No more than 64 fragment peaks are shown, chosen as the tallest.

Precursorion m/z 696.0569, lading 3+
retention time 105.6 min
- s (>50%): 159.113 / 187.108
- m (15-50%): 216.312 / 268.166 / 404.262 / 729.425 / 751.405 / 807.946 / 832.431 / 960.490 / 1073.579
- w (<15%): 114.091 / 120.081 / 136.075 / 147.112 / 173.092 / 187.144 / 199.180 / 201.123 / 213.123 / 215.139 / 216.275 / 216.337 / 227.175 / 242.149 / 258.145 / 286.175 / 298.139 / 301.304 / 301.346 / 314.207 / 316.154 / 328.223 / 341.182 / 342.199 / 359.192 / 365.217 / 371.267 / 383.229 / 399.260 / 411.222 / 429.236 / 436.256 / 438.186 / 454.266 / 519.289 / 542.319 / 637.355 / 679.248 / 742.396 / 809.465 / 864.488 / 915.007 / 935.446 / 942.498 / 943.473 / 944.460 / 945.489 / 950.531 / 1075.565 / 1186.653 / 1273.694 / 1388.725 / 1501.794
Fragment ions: 147.112: y1 +K, 404.262: y3 +TR, 519.289: y4 +D, 729.425: y6 +PI, 365.217: y6++, 832.431: y7 +C, 960.490: y8 +Q, 1073.579: y9 +L, 1186.653: y10 +L, 1273.694: y11 +S, 637.355: y11++, 1388.725: y12 +D, 1501.794: y13 +L, 751.405: y13++, 807.946: y14++ +I, 864.488: y15++ +L, 915.007: y16++ +T, 950.531: y17++ +A, 187.108: b2 +SV, 258.145: b3 +A, 359.192: b4 +T, 943.473: y8-NH3, 742.396: y13-H2O++, 341.182: b4-H2O, 454.266: b5-H2O, 159.113: a2, 173.092: int. AT, 187.144: int. TL-CO, 199.180: int. LI-CO, 201.123: int. SL, 215.139: int. TL, 227.175: int. LI, 242.149: int. LQ, 268.166: int. ATL-H2O, 286.175: int. ATL, 314.207: int. SLL, 328.223: int. TLI, 342.199: int. ILD, 399.260: int. ATLI, 429.236: int. ILDS
Assignment: SVATLILDSLLQCPIDTRK
Conf.: 99%
Elemental formula: C91H160N24O29S
Precursor error: -0.7 ppm
Cleavages seen: 15 of 18
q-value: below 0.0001
From protein: Actin-related protein 10 (Actr10, Q9QZB7)
Position in protein: 279-297
Protein's organism: Mus musculus
Precursor neutral mass: 2085.149 Da
Order not fixed by the main ion series: S1-V2, P14-I15, T17-R18

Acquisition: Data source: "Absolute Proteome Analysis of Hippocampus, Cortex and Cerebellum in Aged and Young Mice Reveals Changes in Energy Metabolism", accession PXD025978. The sample was obtained from Mus musculus. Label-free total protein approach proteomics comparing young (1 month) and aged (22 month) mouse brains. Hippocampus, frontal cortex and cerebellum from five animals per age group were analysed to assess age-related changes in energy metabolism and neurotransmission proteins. The sample: strain: C57BL/10J; extract: SDS lysate, MED FASP LysC and trypsin digest. Cleavage enzyme: trypsin. Precursors were fragmented using HCD; instrument: Q Exactive HF.